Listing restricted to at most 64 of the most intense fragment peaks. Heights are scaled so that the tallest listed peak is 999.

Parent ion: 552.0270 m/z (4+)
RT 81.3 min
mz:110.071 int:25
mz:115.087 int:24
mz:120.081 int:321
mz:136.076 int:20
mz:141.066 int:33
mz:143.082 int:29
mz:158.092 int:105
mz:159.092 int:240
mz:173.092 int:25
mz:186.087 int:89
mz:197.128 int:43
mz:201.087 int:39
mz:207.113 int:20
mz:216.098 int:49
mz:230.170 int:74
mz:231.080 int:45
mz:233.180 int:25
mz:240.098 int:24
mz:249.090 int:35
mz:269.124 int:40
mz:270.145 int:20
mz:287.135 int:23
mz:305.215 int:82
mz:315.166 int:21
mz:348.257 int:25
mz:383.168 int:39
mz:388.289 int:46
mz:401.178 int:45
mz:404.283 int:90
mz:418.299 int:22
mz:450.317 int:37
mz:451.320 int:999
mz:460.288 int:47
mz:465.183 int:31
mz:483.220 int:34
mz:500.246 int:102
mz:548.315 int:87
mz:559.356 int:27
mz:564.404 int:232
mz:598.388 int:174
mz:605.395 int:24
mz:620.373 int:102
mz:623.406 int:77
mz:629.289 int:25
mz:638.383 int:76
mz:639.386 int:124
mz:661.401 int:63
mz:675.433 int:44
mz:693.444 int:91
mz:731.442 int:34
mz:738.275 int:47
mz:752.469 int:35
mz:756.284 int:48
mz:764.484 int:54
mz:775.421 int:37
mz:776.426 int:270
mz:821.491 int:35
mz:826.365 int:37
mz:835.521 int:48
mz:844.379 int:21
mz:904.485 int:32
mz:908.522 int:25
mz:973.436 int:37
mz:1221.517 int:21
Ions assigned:
115.087,int AA-28
120.081,immonium F
143.082,int AA
158.092,a2
173.092,int AT
186.087,b2
201.087,int AE
216.098,int TN
231.080,int M[+15.9949]T-18
249.090,int M[+15.9949]T
269.124,b3-18
287.135,b3
305.215,cleaved tag
315.166,int TNV
383.168,b4-18
401.178,b4
451.320,y1
483.220,b5-17
500.246,b5
564.404,y2
629.289,b6
675.433,y3-18
693.444,y3
764.484,y4
826.365,b8-18
835.521,y5
844.379,b8
973.436,b9-18
1221.517,b11-18
Ranking:
  NATNVEQSFM[+15.9949]TMAAEIK[+304.2071] 65%
  NATNVEQSFMTM[+15.9949]AAEIK[+304.2071] 30%
Neutral mass: 2204.079 Da

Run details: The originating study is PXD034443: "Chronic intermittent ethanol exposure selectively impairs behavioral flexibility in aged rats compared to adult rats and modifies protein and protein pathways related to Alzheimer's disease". Sample species: Rattus norvegicus. Recorded for this sample: material: hippocampus; time: young adult (8 weeks old at start); tmt mix: ethanol gavage and water gavage rats; fraction: 16. The proteins underwent trypsin digestion. Instrument of acquisition: Q Exactive HF.